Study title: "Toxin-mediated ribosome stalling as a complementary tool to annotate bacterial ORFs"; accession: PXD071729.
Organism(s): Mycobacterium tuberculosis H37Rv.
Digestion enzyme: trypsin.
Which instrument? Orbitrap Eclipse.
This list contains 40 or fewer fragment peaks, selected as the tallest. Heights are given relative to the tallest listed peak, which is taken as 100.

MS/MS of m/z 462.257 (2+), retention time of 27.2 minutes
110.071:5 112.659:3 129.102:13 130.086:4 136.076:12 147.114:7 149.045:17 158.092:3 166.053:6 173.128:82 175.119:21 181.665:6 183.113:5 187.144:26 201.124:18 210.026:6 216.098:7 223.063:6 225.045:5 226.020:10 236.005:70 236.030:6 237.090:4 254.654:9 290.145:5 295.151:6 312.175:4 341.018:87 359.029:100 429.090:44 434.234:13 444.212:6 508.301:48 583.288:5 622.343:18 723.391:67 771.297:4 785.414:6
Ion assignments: immonium H = 110.071 | y1-NH3+ = 158.092 | a2+ = 173.128 | y1+ = 175.119 | b2-H2O+ = 183.113 | b2+ = 201.124 | y4++ = 254.654 | y2-NH3+ = 295.151 | y2+ = 312.175 | y4+ = 508.301 | y5+ = 622.343 | y6+ = 723.391
Peptide: TVTNPVHR - 98%
Modifications: none
Elemental formula: C39H66N14O12
Protein: Probable fatty acid synthase Fas (Fatty acid synthetase) (fas, P95029)
Position in protein: 948-955
Measured neutral mass: 922.499 Da